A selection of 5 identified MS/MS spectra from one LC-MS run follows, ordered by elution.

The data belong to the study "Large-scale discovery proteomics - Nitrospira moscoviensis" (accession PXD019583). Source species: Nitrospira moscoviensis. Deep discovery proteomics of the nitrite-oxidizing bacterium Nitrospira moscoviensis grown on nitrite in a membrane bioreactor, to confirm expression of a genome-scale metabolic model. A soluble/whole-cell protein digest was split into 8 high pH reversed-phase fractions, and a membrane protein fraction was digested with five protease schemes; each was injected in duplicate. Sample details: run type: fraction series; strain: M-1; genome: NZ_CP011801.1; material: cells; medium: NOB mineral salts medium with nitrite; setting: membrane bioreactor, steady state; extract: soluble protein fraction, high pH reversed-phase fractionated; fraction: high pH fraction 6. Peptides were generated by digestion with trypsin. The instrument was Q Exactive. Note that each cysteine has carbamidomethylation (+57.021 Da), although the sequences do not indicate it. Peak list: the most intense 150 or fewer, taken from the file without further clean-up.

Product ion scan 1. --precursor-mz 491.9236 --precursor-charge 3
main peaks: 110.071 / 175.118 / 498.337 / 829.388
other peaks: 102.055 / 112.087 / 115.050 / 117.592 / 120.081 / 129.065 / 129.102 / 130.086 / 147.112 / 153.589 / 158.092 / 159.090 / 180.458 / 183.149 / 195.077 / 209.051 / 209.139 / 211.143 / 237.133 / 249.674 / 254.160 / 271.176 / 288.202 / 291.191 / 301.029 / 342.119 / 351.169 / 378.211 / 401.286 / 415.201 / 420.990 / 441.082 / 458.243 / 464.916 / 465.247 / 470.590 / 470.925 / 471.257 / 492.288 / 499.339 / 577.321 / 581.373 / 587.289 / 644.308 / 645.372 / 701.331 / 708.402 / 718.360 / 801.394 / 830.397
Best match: RPGFEGGQM[Oxidation]PLIR 99%
Calculated monoisotopic mass: 1472.7558 Da; Backbone bonds with an ion: 10 of 12; Precursor neutral mass: 1472.749 Da; Order not fixed by the main ion series: R1-P2, G3-F4
Identified fragments:
m/z 102.06: immonium E
m/z 112.09: immonium R-NH3
m/z 115.05: internal GG
m/z 120.08: immonium F
m/z 158.09: y1-NH3
m/z 175.12: y1
m/z 183.15: internal PL-CO
m/z 211.14: internal PL
m/z 237.13: b2-NH3
m/z 249.67: y4^2
m/z 254.16: b2
m/z 271.18: y2-NH3
m/z 288.20: y2
m/z 351.17: b7^2
m/z 401.29: y3
m/z 415.20: b8^2
m/z 458.24: b4
m/z 470.59: precursor-CH4SO^3
m/z 470.93: precursor-CH4SO^3+i
m/z 471.26: precursor-CH4SO^3+2i
m/z 498.34: y4
m/z 499.34: y4+i
m/z 581.37: y5-CH4SO
m/z 587.29: b5
m/z 644.31: b6
m/z 645.37: y5
m/z 701.33: b7
m/z 801.39: a8
m/z 829.39: b8
m/z 830.40: b8+i

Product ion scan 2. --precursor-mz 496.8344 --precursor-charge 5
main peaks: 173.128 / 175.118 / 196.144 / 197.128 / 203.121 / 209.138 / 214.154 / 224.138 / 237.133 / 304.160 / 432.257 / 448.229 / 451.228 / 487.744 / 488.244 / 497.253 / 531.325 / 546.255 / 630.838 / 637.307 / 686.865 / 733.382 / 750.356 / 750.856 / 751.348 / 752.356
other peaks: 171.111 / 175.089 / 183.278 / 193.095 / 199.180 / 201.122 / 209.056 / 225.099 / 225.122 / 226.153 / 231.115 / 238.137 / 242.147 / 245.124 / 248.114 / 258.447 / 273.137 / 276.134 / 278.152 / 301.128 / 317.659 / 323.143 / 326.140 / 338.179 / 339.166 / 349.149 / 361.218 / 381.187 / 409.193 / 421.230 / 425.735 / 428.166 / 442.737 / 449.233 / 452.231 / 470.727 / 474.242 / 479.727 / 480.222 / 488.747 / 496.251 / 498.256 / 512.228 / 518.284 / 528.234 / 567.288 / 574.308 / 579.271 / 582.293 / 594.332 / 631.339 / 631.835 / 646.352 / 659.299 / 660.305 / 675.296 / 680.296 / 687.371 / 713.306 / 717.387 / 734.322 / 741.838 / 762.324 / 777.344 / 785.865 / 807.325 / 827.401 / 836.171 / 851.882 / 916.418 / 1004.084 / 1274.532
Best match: HVPNMTVMAPKDENELQHMMK 90%
Calculated monoisotopic mass: 2479.1480 Da; Backbone bonds with an ion: 9 of 20; Precursor neutral mass: 2479.136 Da; Order not fixed by the main ion series: H1-V2, P3-N4, T6-M8, P10-K11, D12-Q17, M20-K21
Identified fragments:
m/z 209.14: a2
m/z 237.13: b2
m/z 238.14: b2+i
m/z 278.15: y2
m/z 381.19: b7-H2O^2
m/z 409.19: y3
m/z 448.23: b4
m/z 449.23: b4+i
m/z 546.26: y4
m/z 579.27: b5
m/z 741.84: y12-NH3^2
m/z 750.36: y12^2
m/z 750.86: y12^2+i
m/z 777.34: y13-NH3^2
m/z 785.87: y13^2
m/z 1274.53: y10
Looks chimeric with: HSGVMFVSDVAVSR (3+), giving y1 175.12, b2 225.10, y3 361.22, y4 432.26, b5 512.23, y5 531.33, y6 646.35, b6 659.30, y7 733.38

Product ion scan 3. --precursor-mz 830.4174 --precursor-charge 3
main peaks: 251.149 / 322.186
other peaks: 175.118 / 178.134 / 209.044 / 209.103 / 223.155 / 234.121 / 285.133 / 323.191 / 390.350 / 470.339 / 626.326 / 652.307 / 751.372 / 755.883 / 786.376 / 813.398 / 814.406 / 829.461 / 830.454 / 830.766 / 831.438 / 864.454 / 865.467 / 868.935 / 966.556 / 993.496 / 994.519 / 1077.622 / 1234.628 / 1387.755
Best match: LHANGTLHSLDVTHELVGSADFR 90%
Calculated monoisotopic mass: 2488.2459 Da; Backbone bonds with an ion: 7 of 22; Precursor neutral mass: 2488.230 Da; Order not fixed by the main ion series: L1-H2, N4-H14, G18-F22
Identified fragments:
m/z 175.12: y1
m/z 209.10: internal HA
m/z 223.16: a2
m/z 251.15: b2
m/z 322.19: b3
m/z 323.19: b3+i
m/z 652.31: y6
m/z 751.37: y7
m/z 813.40: b15^2
m/z 864.45: y8
m/z 993.50: y9

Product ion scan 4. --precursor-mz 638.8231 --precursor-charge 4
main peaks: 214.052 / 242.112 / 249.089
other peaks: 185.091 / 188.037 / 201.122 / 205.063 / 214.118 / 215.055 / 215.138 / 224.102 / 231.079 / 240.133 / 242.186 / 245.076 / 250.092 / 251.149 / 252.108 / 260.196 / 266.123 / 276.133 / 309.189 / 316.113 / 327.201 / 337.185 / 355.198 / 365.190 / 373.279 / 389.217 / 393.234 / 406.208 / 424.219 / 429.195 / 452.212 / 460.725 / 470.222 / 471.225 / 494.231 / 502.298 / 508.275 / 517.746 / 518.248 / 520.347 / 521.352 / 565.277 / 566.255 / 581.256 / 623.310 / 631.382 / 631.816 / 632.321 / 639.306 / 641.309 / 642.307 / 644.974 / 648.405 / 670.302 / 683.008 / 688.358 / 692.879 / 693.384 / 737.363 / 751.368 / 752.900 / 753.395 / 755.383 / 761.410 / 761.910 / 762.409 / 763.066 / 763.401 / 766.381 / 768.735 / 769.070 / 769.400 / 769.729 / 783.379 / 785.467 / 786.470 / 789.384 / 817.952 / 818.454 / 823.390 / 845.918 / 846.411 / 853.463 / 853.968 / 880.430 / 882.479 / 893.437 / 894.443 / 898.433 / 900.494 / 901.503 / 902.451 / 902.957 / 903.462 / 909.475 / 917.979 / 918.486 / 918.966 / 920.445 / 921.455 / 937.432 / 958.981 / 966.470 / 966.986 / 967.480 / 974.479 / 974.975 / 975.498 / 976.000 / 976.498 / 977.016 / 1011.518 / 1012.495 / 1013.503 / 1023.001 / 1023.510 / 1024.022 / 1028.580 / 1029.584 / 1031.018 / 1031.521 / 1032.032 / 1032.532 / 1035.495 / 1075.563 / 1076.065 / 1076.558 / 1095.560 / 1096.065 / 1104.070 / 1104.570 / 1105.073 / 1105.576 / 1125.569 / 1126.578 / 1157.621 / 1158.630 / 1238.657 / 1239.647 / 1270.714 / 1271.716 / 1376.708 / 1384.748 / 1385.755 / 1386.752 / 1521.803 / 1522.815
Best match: TM[Oxidation]PGSLDEALHNLEKDHQFLLK 99%
Calculated monoisotopic mass: 2551.2741 Da; Backbone bonds with an ion: 19 of 21; Precursor neutral mass: 2551.263 Da; Order not fixed by the main ion series: T1-M2, L21-K22
Identified fragments:
m/z 185.09: b2-CH4SO
m/z 224.10: internal PGS-H2O
m/z 231.08: b2-H2O
m/z 242.11: internal PGS
m/z 242.19: y2-H2O
m/z 249.09: b2
m/z 250.09: b2+i
m/z 260.20: y2
m/z 316.11: internal DEA
m/z 355.20: internal PGSL
m/z 365.19: internal LHN
m/z 373.28: y3
m/z 389.22: internal QFL
m/z 393.23: y6^2
m/z 429.20: internal LDEA
m/z 470.22: internal PGSLD
m/z 471.23: internal PGSLD+i
m/z 494.23: internal HNLE
m/z 502.30: internal QFLL
m/z 520.35: y4
m/z 521.35: y4+i
m/z 631.38: y5-NH3
m/z 648.41: y5
m/z 688.36: y17^3
m/z 692.88: y11^2
m/z 693.38: y11^2+i
m/z 752.90: y12-NH3^2
m/z 753.40: y12-NH3^2+i
m/z 761.41: y12^2
m/z 761.91: y12^2+i
m/z 762.41: y12^2+2i
m/z 768.74: y20^3
m/z 769.07: y20^3+i
m/z 769.40: y20^3+2i
m/z 769.73: y20^3+3i
m/z 785.47: y6
m/z 786.47: y6+i
m/z 817.95: y13^2
m/z 818.45: y13^2+i
m/z 853.46: y14^2
m/z 853.97: y14^2+i
m/z 882.48: y7-H2O
m/z 900.49: y7
m/z 901.50: y7+i
m/z 909.48: y15-NH3^2
m/z 917.98: y15^2
m/z 918.49: y15^2+i
m/z 966.99: y16-NH3^2
m/z 967.48: y16-NH3^2+i
m/z 975.50: y16^2
m/z 976.00: y16^2+i
m/z 976.50: y16^2+2i
m/z 1028.58: y8
m/z 1029.58: y8+i
m/z 1075.56: y18^2
m/z 1076.07: y18^2+i
m/z 1076.56: y18^2+2i
m/z 1095.56: y19-NH3^2
m/z 1096.07: y19-NH3^2+i
m/z 1104.07: y19^2
m/z 1104.57: y19^2+i
m/z 1105.07: y19^2+2i
m/z 1105.58: y19^2+3i
m/z 1157.62: y9
m/z 1158.63: y9+i
m/z 1270.71: y10
m/z 1271.72: y10+i
m/z 1384.75: y11
m/z 1385.76: y11+i
m/z 1386.75: y11+2i
m/z 1521.80: y12
m/z 1522.82: y12+i

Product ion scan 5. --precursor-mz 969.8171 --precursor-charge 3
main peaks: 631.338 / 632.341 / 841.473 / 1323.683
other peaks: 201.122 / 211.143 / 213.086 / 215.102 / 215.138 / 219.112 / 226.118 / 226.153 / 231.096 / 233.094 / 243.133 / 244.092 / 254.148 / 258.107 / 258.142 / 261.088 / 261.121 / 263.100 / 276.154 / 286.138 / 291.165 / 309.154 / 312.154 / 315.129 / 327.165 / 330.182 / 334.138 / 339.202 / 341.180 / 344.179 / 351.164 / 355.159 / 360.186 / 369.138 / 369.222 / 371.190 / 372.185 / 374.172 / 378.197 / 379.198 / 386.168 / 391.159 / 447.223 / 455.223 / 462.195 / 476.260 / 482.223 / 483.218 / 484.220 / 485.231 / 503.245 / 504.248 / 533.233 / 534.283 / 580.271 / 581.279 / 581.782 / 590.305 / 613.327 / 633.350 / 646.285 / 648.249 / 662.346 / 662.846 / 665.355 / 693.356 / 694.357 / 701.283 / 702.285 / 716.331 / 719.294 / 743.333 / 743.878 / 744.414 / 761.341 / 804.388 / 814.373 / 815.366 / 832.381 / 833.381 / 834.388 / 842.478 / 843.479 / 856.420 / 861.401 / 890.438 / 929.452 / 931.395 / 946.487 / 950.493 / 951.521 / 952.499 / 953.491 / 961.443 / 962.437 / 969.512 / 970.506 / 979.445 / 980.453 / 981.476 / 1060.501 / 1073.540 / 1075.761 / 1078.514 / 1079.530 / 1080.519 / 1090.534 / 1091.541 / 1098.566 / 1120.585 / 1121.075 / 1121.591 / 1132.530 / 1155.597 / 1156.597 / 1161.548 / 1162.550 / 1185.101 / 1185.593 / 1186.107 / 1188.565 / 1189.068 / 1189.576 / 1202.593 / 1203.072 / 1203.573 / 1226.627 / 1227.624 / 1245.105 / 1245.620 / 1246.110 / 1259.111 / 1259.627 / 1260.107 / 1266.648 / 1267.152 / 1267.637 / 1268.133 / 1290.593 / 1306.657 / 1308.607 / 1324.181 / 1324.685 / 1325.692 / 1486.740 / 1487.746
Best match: AFDQADALFVTEIYPAGEQPIPGVSGSK 99%
Calculated monoisotopic mass: 2906.4338 Da; Backbone bonds with an ion: 21 of 27; Precursor neutral mass: 2906.429 Da; Order not fixed by the main ion series: A1-F2, T11-E12, E18-Q19, G23-V24, G26-K28
Identified fragments:
m/z 201.12: internal VT
m/z 211.14: internal PI
m/z 213.09: internal TE-H2O
m/z 215.14: internal EI-CO
m/z 219.11: b2
m/z 226.12: internal QP
m/z 231.10: internal TE
m/z 243.13: internal EI
m/z 244.09: internal DQ
m/z 254.15: internal PGV
m/z 258.11: internal EQ
m/z 261.12: internal YP
m/z 263.10: internal FD
m/z 291.17: y3
m/z 315.13: internal DQA
m/z 334.14: b3
m/z 339.20: internal QPI
m/z 341.18: internal PGVS
m/z 344.18: internal TEI
m/z 355.16: internal EQP
m/z 360.19: y4-H2O
m/z 371.19: internal ADAL
m/z 378.20: y4
m/z 379.20: y4+i
m/z 386.17: internal QADA
m/z 391.16: internal FDQ
m/z 447.22: internal DALF
m/z 462.20: b4
m/z 476.26: y10-H2O^2
m/z 483.22: internal PAGEQ
m/z 484.22: internal PAGEQ+i
m/z 485.23: internal PGVSGS
m/z 503.25: internal EIYP
m/z 504.25: internal EIYP+i
m/z 533.23: b5
m/z 534.28: y6
m/z 580.27: internal PAGEQP
m/z 613.33: y7-H2O
m/z 631.34: y7
m/z 632.34: y7+i
m/z 633.35: y7+2i
m/z 648.25: b6
m/z 662.35: y14^2
m/z 662.85: y14^2+i
m/z 701.28: b7-H2O
m/z 702.29: b7-H2O+i
m/z 719.29: b7
m/z 743.88: y15^2
m/z 744.41: y8
m/z 804.39: a8
m/z 814.37: b8-H2O
m/z 832.38: b8
m/z 833.38: b8+i
m/z 834.39: b8+2i
m/z 841.47: y9
m/z 842.48: y9+i
m/z 843.48: y9+2i
m/z 856.42: y17-NH3^2
m/z 951.52: y10-H2O
m/z 952.50: y10-NH3
m/z 961.44: b9-H2O
m/z 979.45: b9
m/z 980.45: b9+i
m/z 1060.50: b10-H2O
m/z 1078.51: b10
m/z 1098.57: y11
m/z 1121.59: y22-H2O^2
m/z 1155.60: y12
m/z 1156.60: y12+i
m/z 1161.55: b11-H2O
m/z 1162.55: b11-H2O+i
m/z 1226.63: y13
m/z 1227.62: y13+i
m/z 1290.59: b12-H2O
m/z 1306.66: y14-NH3
m/z 1308.61: b12
m/z 1323.68: y14
m/z 1324.69: y14+i
m/z 1325.69: y14+2i
m/z 1486.74: y15
m/z 1487.75: y15+i